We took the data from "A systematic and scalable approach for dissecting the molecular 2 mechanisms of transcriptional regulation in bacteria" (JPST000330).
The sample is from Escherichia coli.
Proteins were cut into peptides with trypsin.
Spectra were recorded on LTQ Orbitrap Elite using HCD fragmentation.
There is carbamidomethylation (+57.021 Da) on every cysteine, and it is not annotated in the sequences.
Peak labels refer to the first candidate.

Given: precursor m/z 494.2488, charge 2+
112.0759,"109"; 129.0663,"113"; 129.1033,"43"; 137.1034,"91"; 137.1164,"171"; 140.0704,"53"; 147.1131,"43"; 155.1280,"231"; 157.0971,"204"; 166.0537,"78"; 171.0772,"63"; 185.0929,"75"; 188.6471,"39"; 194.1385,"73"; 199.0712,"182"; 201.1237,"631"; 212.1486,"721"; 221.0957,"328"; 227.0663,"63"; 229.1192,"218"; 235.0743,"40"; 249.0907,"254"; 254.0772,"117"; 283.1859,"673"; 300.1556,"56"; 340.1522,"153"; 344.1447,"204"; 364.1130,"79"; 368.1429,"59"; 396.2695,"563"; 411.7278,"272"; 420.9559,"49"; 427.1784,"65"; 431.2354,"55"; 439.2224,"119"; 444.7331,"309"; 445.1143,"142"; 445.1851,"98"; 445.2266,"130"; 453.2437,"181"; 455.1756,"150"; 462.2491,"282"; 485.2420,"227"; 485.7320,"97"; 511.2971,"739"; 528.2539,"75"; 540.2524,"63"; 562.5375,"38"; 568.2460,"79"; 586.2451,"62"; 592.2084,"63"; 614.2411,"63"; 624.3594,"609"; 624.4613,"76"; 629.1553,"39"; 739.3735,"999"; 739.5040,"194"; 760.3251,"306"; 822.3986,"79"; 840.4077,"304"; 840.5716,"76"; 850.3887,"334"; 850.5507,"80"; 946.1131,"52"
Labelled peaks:
ion	m/z
y1	155.13
y2	212.15
y3	283.19
y4	396.27
y5	511.30
b2	249.09
y1-H2O	137.12
y2-H2O	194.14
y8-H2O(2+)	411.73
b2-CH4SO	185.09
a2	221.10
parent-CH4SO(2+)	462.25
parent-H2O(2+)	485.24
parent-NH3(2+)	485.73
internal DLA	300.16
internal DLD	344.14
Rank 1: M[+15.9949]TDLDLAGK[+8.0142] [firm, 99%]
Mods: oxidation on M1 and a heavy SILAC label on K9
Elemental formula: C34[13C]6H70N8[15N]2O16S
Mass error: -0.4 ppm
Backbone bonds with an ion: 6 of 8
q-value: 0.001
Organism: Escherichia coli
Measured neutral mass: 986.483 Da